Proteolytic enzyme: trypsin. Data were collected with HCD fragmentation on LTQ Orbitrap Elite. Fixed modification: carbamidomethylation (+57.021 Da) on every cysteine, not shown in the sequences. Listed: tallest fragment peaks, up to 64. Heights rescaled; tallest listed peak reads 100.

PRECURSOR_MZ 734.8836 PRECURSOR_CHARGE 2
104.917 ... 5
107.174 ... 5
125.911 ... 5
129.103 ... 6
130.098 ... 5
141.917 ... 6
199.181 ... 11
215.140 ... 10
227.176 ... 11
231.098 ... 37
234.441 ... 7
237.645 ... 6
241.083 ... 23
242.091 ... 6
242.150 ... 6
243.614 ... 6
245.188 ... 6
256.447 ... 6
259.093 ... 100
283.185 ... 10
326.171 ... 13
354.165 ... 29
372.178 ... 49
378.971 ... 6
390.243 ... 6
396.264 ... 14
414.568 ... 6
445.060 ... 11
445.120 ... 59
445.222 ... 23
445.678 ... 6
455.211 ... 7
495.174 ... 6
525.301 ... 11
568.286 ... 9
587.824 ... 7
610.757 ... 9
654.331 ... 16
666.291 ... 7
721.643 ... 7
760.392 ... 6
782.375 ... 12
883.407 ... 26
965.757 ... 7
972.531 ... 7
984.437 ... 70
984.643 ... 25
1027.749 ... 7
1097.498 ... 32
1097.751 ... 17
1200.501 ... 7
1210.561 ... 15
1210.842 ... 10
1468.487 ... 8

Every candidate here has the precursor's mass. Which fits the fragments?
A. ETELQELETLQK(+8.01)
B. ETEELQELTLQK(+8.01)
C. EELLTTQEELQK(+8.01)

C. Tally of matched b and y ions: 3 for A, 3 for B and 6 for C.

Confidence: 99%
Ion assignments: {"231.098": "a2", "241.083": "b2-H2O", "242.091": "b2-H2O isotope", "259.093": "b2", "283.185": "y2", "354.165": "b3-H2O", "372.178": "b3", "396.264": "y3", "525.301": "y4", "568.286": "b5-H2O", "654.331": "y5"}